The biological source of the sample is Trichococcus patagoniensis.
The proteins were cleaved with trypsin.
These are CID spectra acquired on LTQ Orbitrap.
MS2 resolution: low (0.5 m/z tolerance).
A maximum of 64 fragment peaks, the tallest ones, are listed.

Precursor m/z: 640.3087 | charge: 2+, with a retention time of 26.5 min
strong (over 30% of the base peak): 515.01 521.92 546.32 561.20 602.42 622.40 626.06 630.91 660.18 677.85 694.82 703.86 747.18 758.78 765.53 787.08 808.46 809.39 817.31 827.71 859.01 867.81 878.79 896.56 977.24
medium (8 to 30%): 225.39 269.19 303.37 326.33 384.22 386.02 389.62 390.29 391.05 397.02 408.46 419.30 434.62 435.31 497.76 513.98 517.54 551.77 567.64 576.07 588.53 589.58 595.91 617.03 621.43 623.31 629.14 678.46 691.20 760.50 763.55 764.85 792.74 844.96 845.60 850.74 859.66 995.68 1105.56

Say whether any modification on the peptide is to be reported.
No, nothing to report.

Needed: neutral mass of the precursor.
1278.603 Da, the result of (m/z minus 1.00728) times 2.

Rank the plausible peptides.
GMVFSGVSPDQR
Estimated confidence: 0.99
Other possibilities: none close

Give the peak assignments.
515.01 y4+
521.92 b5+
546.32 y10++
630.91 parent-H2O++
660.18 b7-H2O+
747.18 b8-H2O+
977.24 b10+

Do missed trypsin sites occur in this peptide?
No missed cleavages.

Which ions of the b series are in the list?
b5 and b10.

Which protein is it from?
CTP synthase (pyrG, A0A2T5IF39), residues 479 to 490.

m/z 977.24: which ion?
That's b10+ at m/z 977.24, in other words the first 10 residues (GMVFSGVSPD), charge 1+.